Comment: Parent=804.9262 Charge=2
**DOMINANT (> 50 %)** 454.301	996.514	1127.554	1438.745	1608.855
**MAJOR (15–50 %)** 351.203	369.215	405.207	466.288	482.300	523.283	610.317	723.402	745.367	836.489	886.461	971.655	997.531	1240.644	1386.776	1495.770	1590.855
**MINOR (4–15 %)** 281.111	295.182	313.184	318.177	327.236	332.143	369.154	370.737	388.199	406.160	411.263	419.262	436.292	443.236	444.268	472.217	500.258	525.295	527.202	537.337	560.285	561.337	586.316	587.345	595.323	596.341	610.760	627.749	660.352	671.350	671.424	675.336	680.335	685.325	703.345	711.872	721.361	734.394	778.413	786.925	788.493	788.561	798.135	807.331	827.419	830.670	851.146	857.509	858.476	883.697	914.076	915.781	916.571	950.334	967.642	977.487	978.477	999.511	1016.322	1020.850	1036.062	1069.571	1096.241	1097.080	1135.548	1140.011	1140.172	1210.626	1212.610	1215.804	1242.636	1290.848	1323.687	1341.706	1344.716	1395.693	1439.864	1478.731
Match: LGPTLMC[Carbamidomethyl]LLSTQFK (secure, 99%)
Share of listed intensity explained: 53%
Bond coverage: 10 of 13
Taxon: Homo sapiens
Order not shown by the fragments: T11-K14
Matched peaks:
523.28 y4
610.32 y5
723.40 y6
836.49 y7
996.51 y8
1127.55 y9
1240.64 y10
1341.71 y11
671.35 y11^2
1438.75 y12
1495.77 y13
369.22 b4
482.30 b5
886.46 b8
405.21 y3-NH3
1323.69 y11-H2O
1478.73 y13-NH3
351.20 b4-H2O
595.32 b6-H2O
454.30 a5
1608.86 p
443.24 PTLM internal

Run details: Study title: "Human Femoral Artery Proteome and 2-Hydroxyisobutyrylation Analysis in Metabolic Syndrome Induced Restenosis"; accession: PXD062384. Taxon: Homo sapiens. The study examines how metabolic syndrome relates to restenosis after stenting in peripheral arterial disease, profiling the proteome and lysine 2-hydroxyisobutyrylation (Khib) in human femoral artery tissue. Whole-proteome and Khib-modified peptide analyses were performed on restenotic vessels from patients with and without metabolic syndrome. Tissue ground in liquid nitrogen, lysed in Triton X-100 buffer with protease inhibitors, acetone precipitated, trypsin digested, reduced and alkylated, desalted on Strata X SPE; Khib peptide enrichment for the modification analysis; timsTOF Pro LC-MS/MS. The sample was digested using trypsin. Instrument for these spectra: timsTOF Pro. The software merged each recognised isotope cluster into one peak at charge 1.